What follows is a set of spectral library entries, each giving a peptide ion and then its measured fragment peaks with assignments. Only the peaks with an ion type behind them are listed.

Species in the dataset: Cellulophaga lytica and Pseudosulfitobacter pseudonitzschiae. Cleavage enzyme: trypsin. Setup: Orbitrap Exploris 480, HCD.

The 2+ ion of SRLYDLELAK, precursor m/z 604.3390
102.055 12 imm(E)
129.102 82 y1-H2O
130.086 22 y1-NH3
147.113 53 y1
218.150 30 y2
227.115 7 b2-NH3
331.234 15 y3
439.225 8 b7^2
573.365 11 y5
635.315 38 b5
748.399 17 b6
849.452 10 a7
877.443 100 b7
962.534 16 a8
990.527 41 b8
1033.569 17 a9
1061.563 41 b9
Confidence: almost certain

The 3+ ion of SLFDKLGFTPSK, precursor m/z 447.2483
120.081 31 imm(F)
129.102 30 y1-H2O
147.113 8 y1
173.129 100 a2
201.124 12 b2
234.145 6 y2
235.109 3 internal FD-CO
244.131 7 internal DK
263.103 5 internal FD
331.199 27 y3
391.196 5 internal FDK
432.249 6 y4
439.262 16 y8^2
496.777 7 y9^2
504.281 8 internal LFDK
561.302 8 y5-H2O
570.310 37 y10^2
579.318 3 y5
636.335 28 y6
749.421 25 y7
877.513 7 y8
992.541 5 y9
Confidence: almost certain

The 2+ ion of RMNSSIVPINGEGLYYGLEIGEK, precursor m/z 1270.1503
129.103 5 y1-H2O
130.086 4 y1-NH3
147.114 4 y1
333.178 25 y3
446.262 26 y4
575.300 15 y5
661.346 5 a6
689.338 13 b6
745.409 21 y7
760.417 14 a7
788.409 100 b7
816.417 4 b15^2
908.469 15 y8
926.457 4 b17^2
998.543 12 b9
1071.538 11 y9
1112.592 11 b10
1241.647 12 y11
1261.149 11 prec-H2O^2
1261.642 33 prec-NH3^2
1298.661 10 b12
1468.771 9 b14
1541.760 5 y14
1631.830 7 b15
1751.907 18 y16
Confidence: almost certain